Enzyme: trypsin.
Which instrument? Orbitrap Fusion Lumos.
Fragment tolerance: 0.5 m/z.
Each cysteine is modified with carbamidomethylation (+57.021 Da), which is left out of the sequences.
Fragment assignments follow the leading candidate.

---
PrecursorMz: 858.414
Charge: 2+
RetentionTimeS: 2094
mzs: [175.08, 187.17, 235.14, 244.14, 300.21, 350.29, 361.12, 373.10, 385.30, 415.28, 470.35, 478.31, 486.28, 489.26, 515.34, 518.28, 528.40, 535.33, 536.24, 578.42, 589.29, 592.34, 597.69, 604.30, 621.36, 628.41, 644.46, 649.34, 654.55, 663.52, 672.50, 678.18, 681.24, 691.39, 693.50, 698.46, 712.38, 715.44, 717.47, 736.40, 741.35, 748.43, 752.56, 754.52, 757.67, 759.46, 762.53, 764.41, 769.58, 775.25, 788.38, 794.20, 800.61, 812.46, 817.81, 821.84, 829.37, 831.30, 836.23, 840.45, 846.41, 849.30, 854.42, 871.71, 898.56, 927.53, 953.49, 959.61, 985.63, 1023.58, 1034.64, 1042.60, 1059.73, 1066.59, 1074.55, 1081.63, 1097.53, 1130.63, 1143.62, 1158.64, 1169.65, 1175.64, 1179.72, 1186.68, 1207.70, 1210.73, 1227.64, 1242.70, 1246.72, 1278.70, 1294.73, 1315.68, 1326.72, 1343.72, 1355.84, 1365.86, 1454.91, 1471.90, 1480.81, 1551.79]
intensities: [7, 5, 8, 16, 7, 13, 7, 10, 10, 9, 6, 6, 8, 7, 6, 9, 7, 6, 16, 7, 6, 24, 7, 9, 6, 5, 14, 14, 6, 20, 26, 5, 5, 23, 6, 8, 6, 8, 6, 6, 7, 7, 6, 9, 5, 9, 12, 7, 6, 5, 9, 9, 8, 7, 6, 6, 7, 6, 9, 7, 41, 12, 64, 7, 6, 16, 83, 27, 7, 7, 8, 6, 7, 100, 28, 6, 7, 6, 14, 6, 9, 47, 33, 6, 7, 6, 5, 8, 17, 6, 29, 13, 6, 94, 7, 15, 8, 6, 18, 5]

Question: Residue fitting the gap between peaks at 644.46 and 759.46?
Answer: Observed difference: 115.00. Matching residue: aspartate (D). Residue mass: 115.03.

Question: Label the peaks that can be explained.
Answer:
y1 +R: 175.08
y4 +VLQ: 515.34
y5 +E: 644.46
y6 +D: 759.46
y7 +S: 846.41
y8 +I: 959.61
y9 +D: 1074.55
y10 +T: 1175.64
y11 +A: 1246.72
y12 +P: 1343.72
y12++: 672.50
b2 +GW: 244.14
b3 +E: 373.10
b4 +P: 470.35
y6-H2O: 741.35
y7-NH3: 829.37
y10-NH3: 1158.64
y12-NH3: 1326.72
y12-H2O++: 663.52
prec-H2O++: 849.30

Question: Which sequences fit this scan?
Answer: GWEPATDISDEVLQR
Certainty: 0.99

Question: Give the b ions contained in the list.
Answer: b2, b3 and b4.

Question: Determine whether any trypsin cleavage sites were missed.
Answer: None present.